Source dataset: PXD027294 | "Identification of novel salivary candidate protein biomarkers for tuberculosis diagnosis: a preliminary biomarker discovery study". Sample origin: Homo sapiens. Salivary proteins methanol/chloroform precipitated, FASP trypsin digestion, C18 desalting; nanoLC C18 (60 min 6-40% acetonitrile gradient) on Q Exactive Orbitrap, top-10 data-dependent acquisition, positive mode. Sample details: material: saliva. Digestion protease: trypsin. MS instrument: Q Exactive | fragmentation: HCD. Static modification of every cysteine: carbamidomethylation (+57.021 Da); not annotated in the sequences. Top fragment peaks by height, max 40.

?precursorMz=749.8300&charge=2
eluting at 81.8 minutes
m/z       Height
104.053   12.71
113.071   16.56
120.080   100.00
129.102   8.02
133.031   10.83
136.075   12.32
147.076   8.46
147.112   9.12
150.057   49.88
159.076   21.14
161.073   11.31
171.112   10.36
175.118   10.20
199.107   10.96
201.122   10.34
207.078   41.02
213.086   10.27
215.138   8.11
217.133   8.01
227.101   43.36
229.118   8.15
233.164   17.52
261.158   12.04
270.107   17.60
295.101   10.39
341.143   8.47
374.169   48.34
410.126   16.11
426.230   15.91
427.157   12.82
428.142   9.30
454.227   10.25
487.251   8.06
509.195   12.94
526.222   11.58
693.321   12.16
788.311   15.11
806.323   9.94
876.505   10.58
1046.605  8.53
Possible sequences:
* DGNGTVDFPEFLGM	60%
Observed mass: 1497.645 Da
Assigned peaks: 150.057 y1 | 207.078 y2 | 693.321 y6 | 806.323 b8 | 427.157 b5-H2O | 428.142 b5-NH3 | 526.222 b6-H2O | 788.311 b8-H2O | 374.169 FPE internal | 104.053 immonium M | 120.080 immonium F